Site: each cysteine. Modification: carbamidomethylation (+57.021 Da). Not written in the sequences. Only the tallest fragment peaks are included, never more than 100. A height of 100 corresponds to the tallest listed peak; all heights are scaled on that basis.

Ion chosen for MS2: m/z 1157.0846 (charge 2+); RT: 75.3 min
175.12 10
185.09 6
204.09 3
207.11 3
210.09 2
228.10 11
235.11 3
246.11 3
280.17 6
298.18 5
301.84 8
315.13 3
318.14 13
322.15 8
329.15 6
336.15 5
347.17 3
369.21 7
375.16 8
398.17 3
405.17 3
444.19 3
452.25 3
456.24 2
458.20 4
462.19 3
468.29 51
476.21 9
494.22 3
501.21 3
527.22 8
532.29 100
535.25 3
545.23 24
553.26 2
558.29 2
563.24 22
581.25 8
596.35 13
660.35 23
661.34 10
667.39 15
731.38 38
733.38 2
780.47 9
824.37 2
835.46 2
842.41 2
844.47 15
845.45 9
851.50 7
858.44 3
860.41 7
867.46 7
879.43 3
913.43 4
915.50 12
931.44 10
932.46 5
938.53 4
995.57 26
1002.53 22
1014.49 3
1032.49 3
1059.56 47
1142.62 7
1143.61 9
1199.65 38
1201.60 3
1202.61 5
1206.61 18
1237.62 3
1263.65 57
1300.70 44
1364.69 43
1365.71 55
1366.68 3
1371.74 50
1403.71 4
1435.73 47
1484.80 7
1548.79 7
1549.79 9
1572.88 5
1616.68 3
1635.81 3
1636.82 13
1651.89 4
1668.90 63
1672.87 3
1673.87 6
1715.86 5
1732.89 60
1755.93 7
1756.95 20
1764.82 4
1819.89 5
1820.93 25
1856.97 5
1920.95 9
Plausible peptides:
#1 GTSFTSPSLATGFGSALAQPIM(ox)R (very strong, 99%)
Modifications: oxidation on M22
Calculated monoisotopic mass: 2312.1471 Da
Share of listed intensity explained: 67%
Bonds covered: 15 of 22
Source protein: Proteasome subunit beta (SMACR_00313, A0A8S9A878)
Residues: 167-189
Organism: Sordaria macrospora
Assignments:
mz,ion
175.12,y1
185.09,int. SP
207.11,int. SF-CO
228.10,b3-H2O
235.11,int. SF
246.11,b3
280.17,int. PSL-H2O
298.18,int. PSL
318.14,int. TSF-H2O
322.15,y2
336.15,int. TSF
369.21,int. PSLA
375.16,b4-H2O
468.29,y4-CH4SO
476.21,b5-H2O
494.22,b5
532.29,y4
553.26,a6
563.24,b6-H2O
581.25,b6
596.35,y5-CH4SO
660.35,y5
731.38,y6
780.47,y7-CH4SO
844.47,y7
851.50,y8-CH4SO
858.44,y17-NH3++
860.41,b9-H2O
915.50,y8
931.44,b10-H2O
1002.53,y9
1032.49,b11-H2O
1059.56,y10
1142.62,y11-CH4SO
1199.65,y12-CH4SO
1263.65,y12
1364.69,y13
1371.74,y14-CH4SO
1435.73,y14
1635.81,b18-H2O
1668.90,y17-CH4SO
1715.86,y17-NH3
1732.89,y17
1755.93,y18-CH4SO
1764.82,b19-NH3
1856.97,y19-CH4SO

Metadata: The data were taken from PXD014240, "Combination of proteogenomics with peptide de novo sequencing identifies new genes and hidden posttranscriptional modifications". The sample analysed here came from Sordaria macrospora. Sample details: strain: R19027 (wild type); genotype: wild type; genome: PRJNA391581; material: mycelium; time: 7 days; medium: BMM liquid medium; method: trypsin digestion, pH 8. Proteins were subjected to digestion with trypsin.